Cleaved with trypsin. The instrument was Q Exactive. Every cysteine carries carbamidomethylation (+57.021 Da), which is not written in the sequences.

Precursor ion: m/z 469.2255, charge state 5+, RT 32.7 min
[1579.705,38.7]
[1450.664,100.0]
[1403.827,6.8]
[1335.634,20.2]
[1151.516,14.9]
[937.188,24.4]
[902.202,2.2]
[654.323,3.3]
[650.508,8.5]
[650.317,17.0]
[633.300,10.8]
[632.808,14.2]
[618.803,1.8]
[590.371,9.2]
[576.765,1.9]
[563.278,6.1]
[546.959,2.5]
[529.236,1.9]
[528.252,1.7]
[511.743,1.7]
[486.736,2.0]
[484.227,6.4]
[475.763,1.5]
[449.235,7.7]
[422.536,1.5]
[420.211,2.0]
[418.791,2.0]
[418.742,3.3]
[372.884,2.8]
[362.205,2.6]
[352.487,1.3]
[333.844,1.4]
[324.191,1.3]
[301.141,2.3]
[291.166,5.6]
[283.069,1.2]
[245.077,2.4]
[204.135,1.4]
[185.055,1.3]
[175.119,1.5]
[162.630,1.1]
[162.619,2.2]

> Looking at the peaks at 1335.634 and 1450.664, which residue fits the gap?
Here the gap is 115.030, a match for aspartate (D) with its residue mass of 115.027.

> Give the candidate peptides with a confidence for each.
RHAEQERDELADEISNSASGK
Est. probability: 0.99

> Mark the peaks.
mz,ion
204.135,y(2)
245.077,int DE
291.166,y(3)
362.205,y(4)
449.235,y(5)
484.227,b(12)(3+)
511.743,b(8)(2+)
529.236,int QERD
563.278,y(6)
632.808,b(10)(2+)
650.317,y(7)
1151.516,b(9)
1335.634,b(11)
1450.664,b(12)
1579.705,b(13)

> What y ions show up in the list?
y2, y3, y4, y5, y6 and y7.

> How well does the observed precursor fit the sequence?
The computed m/z is 469.2252; the error is therefore +0.7 ppm.

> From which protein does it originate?
Myosin-10 isoform X1 (myh10, A0A6P6NWN0, Carassius auratus), residues 1723 to 1743 (not unique: other genes encoding it, 1).